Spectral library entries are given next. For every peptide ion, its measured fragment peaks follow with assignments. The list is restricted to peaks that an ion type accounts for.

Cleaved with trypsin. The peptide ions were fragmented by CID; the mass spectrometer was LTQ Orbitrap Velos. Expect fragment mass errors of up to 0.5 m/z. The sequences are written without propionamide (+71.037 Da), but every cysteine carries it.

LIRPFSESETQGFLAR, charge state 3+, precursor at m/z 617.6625
[359.3, 175] [y(3)] [506.4, 205] [y(4)] [521.5, 168] [b(9)-H2O++] [530.4, 306] [b(9)++] [563.4, 999] [y(5)] [564.4, 234] [y(5) 13C] [580.7, 440] [b(10)++] [599.5, 306] [a(5)] [636.0, 382] [b(11)-H2O++] [645.0, 678] [b(11)++]
[673.6, 312] [b(12)++] [691.5, 327] [y(6)] [747.1, 541] [b(13)++] [792.5, 213] [y(7)] [839.2, 239] [b(15)++] [843.6, 209] [b(7)] [1059.6, 142] [b(9)]
Posterior probability: 99%

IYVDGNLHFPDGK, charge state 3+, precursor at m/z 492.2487
[204.1, 18] [y(2)] [249.1, 105] [a(2)] [277.1, 81] [b(2)] [376.2, 10] [b(3)] [416.1, 13] [y(4)] [474.3, 20] [b(4)-NH3] [550.4, 100] [y(10)++] [563.2, 12] [y(5)] [591.0, 28] [y(11)-H2O++] [599.9, 999] [y(11)++]
[636.5, 53] [b(11)++] [681.5, 251] [y(12)++]
Posterior probability: 99%

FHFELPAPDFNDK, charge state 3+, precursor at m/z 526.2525
[368.2, 999] [y(6)++] [386.2, 392] [b(6)++] [421.8, 458] [b(7)++] [452.3, 233] [y(8)++] [561.3, 20] [b(4)] [638.3, 47] [y(5)] [674.3, 215] [b(5)] [675.3, 52] [b(5) 13C] [735.3, 564] [y(6)] [736.3, 114] [y(6) 13C]
[806.4, 40] [y(7)] [842.4, 340] [b(7)] [843.4, 106] [b(7) 13C] [903.4, 19] [y(8)]
Posterior probability: 99%